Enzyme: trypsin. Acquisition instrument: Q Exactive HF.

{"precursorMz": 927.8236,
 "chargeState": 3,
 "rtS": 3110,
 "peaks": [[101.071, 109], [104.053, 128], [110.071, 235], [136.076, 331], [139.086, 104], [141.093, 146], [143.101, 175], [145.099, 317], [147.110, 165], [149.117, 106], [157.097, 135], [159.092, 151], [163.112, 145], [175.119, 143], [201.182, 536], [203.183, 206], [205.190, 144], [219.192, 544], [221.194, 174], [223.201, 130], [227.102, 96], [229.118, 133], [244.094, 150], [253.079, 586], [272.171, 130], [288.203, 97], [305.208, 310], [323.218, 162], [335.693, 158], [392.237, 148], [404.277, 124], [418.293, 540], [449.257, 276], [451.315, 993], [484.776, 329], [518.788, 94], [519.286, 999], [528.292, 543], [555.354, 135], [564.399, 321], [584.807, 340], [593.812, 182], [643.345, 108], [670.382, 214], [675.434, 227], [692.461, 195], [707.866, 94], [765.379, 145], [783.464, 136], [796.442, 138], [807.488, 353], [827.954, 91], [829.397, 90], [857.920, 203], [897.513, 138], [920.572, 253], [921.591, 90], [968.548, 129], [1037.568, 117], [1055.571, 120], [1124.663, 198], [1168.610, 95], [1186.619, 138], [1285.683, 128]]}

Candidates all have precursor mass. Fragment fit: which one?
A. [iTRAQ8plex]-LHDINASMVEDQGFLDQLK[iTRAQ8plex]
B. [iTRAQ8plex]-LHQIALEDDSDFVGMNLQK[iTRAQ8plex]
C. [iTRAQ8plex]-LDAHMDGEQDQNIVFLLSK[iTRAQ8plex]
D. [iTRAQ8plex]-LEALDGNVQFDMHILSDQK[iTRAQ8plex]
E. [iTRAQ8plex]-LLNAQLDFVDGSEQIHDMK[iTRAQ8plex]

A. Match counts for b and y ions: 26 for A, 4 for B, 2 for C, 2 for D and 2 for E.

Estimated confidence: almost certain
Peak identities: 451.315 y1; 564.399 y2; 692.461 y3; 807.488 y4; 920.572 y5; 1124.663 y7; 418.293 b1; 555.354 b2; 670.382 b3; 335.693 b3 2+; 783.464 b4; 392.237 b4 2+; 897.513 b5; 449.257 b5 2+; 968.548 b6; 484.776 b6 2+; 1055.571 b7; 528.292 b7 2+; 1186.619 b8; 593.812 b8 2+; 1285.683 b9; 643.345 b9 2+; 707.866 b10 2+; 765.379 b11 2+; 829.397 b12 2+; 857.920 b13 2+; 675.434 y3-NH3; 1037.568 b7-H2O; 519.286 b7-H2O 2+; 1168.610 b8-H2O; 584.807 b8-H2O 2+; 229.118 DI internal; 244.094 DQ internal; 101.071 imm. Q; 104.053 imm. M; 110.071 imm. H